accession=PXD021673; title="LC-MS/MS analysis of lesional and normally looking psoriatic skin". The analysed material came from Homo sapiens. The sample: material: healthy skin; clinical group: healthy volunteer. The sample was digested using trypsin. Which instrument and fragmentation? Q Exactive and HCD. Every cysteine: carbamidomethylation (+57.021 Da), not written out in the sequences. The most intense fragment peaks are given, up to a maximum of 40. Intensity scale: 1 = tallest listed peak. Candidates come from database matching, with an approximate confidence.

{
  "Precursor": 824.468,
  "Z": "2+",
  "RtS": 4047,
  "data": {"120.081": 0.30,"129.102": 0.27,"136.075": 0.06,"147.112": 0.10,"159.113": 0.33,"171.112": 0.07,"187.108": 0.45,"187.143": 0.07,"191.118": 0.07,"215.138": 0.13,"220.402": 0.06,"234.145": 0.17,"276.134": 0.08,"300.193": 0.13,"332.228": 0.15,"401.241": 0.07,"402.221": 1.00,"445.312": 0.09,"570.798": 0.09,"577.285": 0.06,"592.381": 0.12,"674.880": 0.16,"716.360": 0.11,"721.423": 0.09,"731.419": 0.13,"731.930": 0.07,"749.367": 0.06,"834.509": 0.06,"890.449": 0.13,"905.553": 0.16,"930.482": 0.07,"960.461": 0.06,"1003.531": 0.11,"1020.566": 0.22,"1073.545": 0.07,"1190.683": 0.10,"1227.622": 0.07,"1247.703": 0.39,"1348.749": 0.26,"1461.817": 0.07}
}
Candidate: SVLTGGLDALEFIGKK (99%)
Modifications: none; Calculated mass: 1646.9243 Da; Intensity explained: 64%; Cleavages seen: 12 of 15; Source protein: Protein NOXP20 (FAM114A1, Q8IWE2); Location: 222-237
Identified fragments:
147.112 y1
332.228 y3
445.312 y4
592.381 y5
721.423 y6
834.509 y7
905.553 y8
1020.566 y9
1190.683 y11
1247.703 y12
1348.749 y13
674.880 y13++
1461.817 y14
731.419 y14++
187.108 b2
300.193 b3
401.241 b4
129.102 y1-H2O
1003.531 y9-NH3
159.113 a2
171.112 GL internal
187.143 LT-CO internal
215.138 LT internal
120.081 Imm-F